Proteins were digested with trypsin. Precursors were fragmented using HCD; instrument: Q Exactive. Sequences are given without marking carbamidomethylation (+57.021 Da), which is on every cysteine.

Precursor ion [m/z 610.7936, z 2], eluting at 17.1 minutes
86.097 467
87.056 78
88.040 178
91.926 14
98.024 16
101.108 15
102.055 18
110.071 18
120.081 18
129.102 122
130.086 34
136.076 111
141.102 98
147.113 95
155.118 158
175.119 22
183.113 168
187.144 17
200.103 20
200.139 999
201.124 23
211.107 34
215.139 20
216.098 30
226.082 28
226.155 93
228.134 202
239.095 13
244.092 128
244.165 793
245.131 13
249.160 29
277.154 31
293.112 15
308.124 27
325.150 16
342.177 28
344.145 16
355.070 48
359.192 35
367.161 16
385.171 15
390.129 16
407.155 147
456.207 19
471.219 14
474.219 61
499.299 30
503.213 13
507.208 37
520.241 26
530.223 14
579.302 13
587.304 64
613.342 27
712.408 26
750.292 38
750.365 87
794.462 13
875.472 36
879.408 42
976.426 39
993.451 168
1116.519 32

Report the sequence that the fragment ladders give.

Converting the precursor at m/z 610.7936 (2+) to neutral mass gives 1219.573 Da.

y ions in order from the C-terminus, measured from water plus a proton (19.018):
y1 147.113: +128.095 = K
y2 244.165: +97.052 = P
y3 359.192: +115.027 = D
y4 474.219: +115.027 = D
y5 587.304: +113.085 = L/I
y6 750.365: +163.061 = Y
y7 879.408: +129.043 = E
y8 993.451: +114.043 = N
MH+ - last y ion: 227.13 = a mass that would fit A + R, or L/I + N, or Q + V

Here is the b series, read from the N-terminus and starting from a proton (1.007):
b2 228.134: +227.127 = a mass that would fit A + R, or L/I + N, or Q + V
b3 342.177: +114.043 = N
b4 471.219: +129.042 = E

That gives [gap 227.127]NEYLDDPK; these steps do not settle the rest. I and L are not distinguished.

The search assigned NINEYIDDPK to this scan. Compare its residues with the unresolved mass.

227.127: NI, 227.127 by calculation
Its calculated mass is 1219.572 Da, and the precursor gives 1219.573.

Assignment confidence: 99%
Annotation:
- 147.11: y1
- 244.17: y2
- 359.19: y3
- 474.22: y4
- 587.30: y5
- 750.37: y6
- 879.41: y7
- 993.45: y8
- 228.13: b2
- 342.18: b3
- 471.22: b4
- 129.10: y1-H2O
- 130.09: y1-NH3
- 226.16: y2-H2O
- 456.21: y4-H2O
- 976.43: y8-NH3
- 211.11: b2-NH3
- 325.15: b3-NH3
- 87.06: a1
- 200.14: a2
- 216.10: int NE-CO
- 226.08: int NE-H2O
- 244.09: int NE
- 249.16: int YI-CO
- 277.15: int YI
- 293.11: int EY
- 344.15: int IDD
- 407.16: int NEY
- 507.21: int YIDD
- 520.24: int INEY
- 86.10: imm. L/I
- 88.04: imm. D
- 101.11: imm. K
- 102.06: imm. E
- 136.08: imm. Y